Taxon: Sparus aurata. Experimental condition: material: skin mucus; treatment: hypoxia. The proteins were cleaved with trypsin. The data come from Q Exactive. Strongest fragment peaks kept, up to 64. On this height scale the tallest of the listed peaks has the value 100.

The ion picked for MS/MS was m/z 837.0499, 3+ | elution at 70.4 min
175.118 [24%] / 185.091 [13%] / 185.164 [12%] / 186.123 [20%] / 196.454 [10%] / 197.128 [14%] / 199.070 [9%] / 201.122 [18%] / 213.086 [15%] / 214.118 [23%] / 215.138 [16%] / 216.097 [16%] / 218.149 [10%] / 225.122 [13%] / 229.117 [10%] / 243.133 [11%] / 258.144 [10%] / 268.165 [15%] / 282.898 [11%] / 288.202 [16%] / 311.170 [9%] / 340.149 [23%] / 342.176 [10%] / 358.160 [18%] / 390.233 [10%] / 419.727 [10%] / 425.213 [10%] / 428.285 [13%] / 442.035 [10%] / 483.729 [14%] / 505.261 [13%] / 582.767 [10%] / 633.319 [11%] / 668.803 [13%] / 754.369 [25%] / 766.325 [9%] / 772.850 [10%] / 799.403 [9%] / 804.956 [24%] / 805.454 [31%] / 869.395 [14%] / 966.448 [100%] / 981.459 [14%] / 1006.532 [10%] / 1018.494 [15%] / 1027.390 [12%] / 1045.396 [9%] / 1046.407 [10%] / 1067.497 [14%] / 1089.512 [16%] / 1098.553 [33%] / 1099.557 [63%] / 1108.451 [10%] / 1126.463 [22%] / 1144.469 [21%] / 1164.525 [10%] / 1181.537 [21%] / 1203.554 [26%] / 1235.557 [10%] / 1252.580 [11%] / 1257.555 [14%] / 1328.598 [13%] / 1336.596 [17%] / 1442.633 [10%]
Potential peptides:
* ETESATHDSSVLANTPDYSSEIR	90%
Modifications: none; Molecular formula: C103H161N29O44; Calculated mass: 2508.1252 Da; Error: +1.1 ppm; Backbone bonds with an ion: 10 of 22; Source protein: Serine/arginine-rich splicing factor 3-like (LOC115582826, A0A671XJF3); Residues: 126-148; Species: Sparus aurata; Neutral mass: 2508.128 Da
Matched peaks:
175.118	y1
288.202	y2
754.369	y6
869.395	y7
966.448	y8
483.729	y8++
1067.497	y9
1181.537	y10
1252.580	y11
1045.396	b10
1144.469	b11
1257.555	b12
1328.598	b13
1442.633	b14
1235.557	y11-NH3
213.086	b2-H2O
1027.390	b10-H2O
1126.463	b11-H2O
1046.407	b10 iso1